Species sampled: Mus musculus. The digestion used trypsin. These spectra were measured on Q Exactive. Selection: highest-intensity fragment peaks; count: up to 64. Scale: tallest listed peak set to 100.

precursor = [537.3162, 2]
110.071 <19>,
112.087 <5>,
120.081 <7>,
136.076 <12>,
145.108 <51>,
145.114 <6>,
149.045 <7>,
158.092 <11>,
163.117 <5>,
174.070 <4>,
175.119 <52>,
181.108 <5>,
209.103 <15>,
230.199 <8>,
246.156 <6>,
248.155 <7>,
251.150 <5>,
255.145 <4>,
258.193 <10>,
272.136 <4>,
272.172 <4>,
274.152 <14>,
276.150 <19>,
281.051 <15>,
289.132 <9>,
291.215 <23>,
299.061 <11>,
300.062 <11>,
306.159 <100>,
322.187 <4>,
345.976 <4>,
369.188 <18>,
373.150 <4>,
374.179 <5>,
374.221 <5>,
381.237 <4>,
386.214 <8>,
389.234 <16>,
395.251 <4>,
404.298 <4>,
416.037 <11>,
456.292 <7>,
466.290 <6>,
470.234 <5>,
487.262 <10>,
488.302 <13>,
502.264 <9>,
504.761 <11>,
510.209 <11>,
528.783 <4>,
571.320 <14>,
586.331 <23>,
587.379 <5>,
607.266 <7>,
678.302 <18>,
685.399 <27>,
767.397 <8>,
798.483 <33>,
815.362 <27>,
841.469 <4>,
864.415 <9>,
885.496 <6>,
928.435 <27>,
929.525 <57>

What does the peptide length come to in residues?
It contains 8 residues.

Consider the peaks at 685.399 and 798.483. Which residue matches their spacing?
Observed 113.084, residue mass 113.084, matched to leucine or isoleucine (L/I).

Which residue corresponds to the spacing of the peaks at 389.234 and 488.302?
The peaks are 99.068 apart, matching valine (V) with residue mass 99.068.

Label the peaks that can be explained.
y1: 175.119
whole tag: 145.108
y7: 798.483
y6: 685.399
y5: 586.331
b1: 276.150
y3-NH3: 369.188
b2: 389.234
b3: 488.302
y1-NH3: 158.092
y4: 487.262
y3: 386.214
a1: 248.155
imm. R-NH3: 112.087
y4-NH3: 470.234
y2-NH3: 272.136

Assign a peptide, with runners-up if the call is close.
(+144.10)-MIVVTPNR
Confidence in the match: 99%

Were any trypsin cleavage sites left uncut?
None present.

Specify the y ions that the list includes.
y1, y3, y4, y5, y6 and y7.

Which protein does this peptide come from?
GATOR2 complex protein MIOS (Mios, Q8VE19), residues 338 to 345.

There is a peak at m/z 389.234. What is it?
The peak at m/z 389.234 belongs to b2, i.e. the first 2 residues (MI), charge 1+.